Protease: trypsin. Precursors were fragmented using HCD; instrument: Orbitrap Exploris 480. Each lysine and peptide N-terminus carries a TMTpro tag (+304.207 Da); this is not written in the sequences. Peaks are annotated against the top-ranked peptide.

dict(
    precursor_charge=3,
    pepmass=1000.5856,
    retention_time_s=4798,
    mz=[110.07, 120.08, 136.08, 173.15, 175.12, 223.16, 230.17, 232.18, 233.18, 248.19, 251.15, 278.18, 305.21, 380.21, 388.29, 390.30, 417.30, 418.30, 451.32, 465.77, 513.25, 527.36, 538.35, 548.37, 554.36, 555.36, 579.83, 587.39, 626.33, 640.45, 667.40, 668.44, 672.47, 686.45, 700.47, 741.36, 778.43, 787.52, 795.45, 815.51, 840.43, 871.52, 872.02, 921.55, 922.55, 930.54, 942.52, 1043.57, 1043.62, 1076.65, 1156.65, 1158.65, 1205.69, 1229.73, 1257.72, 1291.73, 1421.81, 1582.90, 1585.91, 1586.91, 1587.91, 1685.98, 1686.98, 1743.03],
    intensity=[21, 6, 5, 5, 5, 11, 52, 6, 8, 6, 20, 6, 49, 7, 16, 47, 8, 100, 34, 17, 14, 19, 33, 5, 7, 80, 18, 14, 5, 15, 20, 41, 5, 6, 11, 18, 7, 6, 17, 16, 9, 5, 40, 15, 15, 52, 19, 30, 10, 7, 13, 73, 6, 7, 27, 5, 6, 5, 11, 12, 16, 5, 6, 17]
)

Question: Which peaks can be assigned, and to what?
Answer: 451.32 y1, 538.35 y2, 667.40 y3, 795.45 y4, 942.52 y5, 1043.57 y6, 1156.65 y7, 1743.03 y10, 872.02 y10^2+, 921.55 y11^2+, 1291.73 y17^2+, 418.30 b1, 555.36 b2, 278.18 b2^2+, 668.44 b3, 815.51 b4, 930.54 b5, 465.77 b5^2+, 1043.62 b6, 1158.65 b7, 579.83 b7^2+, 1257.72 b8, 922.55 b11^2+, 778.43 y4-17, 390.30 a1, 527.36 a2, 640.45 a3, 787.52 a4, 1229.73 a8, 223.16 int HL-28, 251.15 int HL, 513.25 int HLFD, 587.39 int PGK, 686.45 int VPGK, 700.47 int PGKI, 110.07 Imm-H, 120.08 Imm-F, 305.21 tag ion

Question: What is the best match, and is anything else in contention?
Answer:
1. IHLFDIDVPGKITFQESK, high, 99%

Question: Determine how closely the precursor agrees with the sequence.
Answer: Against the calculated m/z of 1000.5844, the error is +1.2 ppm.

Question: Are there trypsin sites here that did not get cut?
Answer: Uncut after K11; total 1.